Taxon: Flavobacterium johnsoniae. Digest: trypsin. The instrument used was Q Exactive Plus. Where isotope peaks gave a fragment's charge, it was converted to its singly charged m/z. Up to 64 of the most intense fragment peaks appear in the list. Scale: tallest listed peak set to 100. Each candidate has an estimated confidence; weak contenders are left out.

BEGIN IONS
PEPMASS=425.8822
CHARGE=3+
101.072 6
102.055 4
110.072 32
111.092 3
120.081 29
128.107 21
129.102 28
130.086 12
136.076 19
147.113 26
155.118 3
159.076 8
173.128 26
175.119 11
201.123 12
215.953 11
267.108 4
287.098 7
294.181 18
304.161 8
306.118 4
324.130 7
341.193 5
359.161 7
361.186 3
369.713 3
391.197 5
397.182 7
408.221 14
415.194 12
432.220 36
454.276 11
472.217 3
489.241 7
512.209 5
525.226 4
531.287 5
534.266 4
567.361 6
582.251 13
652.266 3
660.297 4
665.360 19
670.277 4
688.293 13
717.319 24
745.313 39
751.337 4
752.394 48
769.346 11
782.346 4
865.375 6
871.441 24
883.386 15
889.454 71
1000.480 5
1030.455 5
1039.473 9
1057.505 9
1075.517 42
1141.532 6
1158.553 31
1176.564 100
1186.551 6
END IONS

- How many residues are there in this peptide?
  Its length is 12 residues.

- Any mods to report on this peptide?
  No modification to report.

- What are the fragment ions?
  [(102.06, "Imm-E"), (110.07, "Imm-H"), (120.08, "Imm-F"), (129.10, "y1-H2O"), (130.09, "y1-NH3"), (147.11, "y1"), (159.08, "TG internal"), (173.13, "a2"), (201.12, "b2"), (267.11, "EH internal"), (294.18, "y2"), (306.12, "GEH-H2O internal"), (324.13, "GEH internal"), (361.19, "VNF internal"), (391.20, "y3-NH3"), (408.22, "y3"), (665.36, "y6"), (751.34, "b8-H2O"), (752.39, "y7"), (769.35, "b8"), (871.44, "y8-H2O"), (889.45, "y8"), (1000.48, "y9-H2O"), (1057.51, "y10-H2O"), (1075.52, "y10"), (1158.55, "y11-H2O"), (1176.56, "y11")]

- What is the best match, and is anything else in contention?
  1. VTGEHSGTVNFK, very strong

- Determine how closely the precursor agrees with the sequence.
  With a calculated m/z of 425.8824, the error comes to -0.6 ppm.

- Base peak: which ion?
  m/z 1176.564: y11, the last 11 residues (TGEHSGTVNFK), charge 1+.

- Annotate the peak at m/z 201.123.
  What appears at m/z 201.123 is b2, namely the first 2 residues (VT), charge 1+.

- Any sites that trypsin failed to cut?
  Zero.